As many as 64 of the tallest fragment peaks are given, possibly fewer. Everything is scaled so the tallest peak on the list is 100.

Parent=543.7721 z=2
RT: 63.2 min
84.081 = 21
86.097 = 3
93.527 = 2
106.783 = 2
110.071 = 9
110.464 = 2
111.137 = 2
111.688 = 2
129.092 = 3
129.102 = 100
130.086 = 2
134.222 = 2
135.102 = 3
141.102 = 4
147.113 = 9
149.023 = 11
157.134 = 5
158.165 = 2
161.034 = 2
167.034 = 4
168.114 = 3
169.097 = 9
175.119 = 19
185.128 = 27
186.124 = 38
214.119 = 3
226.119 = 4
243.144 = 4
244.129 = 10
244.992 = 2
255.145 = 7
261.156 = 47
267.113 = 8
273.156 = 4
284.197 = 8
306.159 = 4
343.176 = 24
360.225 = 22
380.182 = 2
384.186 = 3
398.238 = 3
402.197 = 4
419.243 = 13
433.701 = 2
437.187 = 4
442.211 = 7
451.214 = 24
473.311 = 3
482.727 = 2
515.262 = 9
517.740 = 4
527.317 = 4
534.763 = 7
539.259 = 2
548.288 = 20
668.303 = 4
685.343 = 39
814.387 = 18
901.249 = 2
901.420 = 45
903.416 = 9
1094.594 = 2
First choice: GKSEHEIMR
Confidence: confident, 99%
PTMs: none; Monoisotopic mass: 1085.5288 Da; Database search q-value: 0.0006; Protein: NADP-specific glutamate dehydrogenase (gdhA, P55990); Residues: 133-141; Order taken from the database: none
Annotated peaks:
- imm. K-NH3, 84.08
- imm. L/I, 86.10
- imm. H, 110.07
- b2-H2O, 168.11
- b2-NH3, 169.10
- y1, 175.12
- b2, 186.12
- b3-H2O, 255.15
- b3, 273.16
- y2, 306.16
- y5++, 343.18
- b4-H2O, 384.19
- b4, 402.20
- y3, 419.24
- y7-H2O++, 442.21
- y7++, 451.21
- y8++, 515.26
- prec-H2O++, 534.76
- b5, 539.26
- y4, 548.29
- b6, 668.30
- y5, 685.34
- y6, 814.39
- y7, 901.42

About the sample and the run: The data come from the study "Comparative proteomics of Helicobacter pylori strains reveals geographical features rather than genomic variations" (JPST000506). Sample conditions: organism: Helicobacter pylori. Enzymatic digestion was performed using trypsin.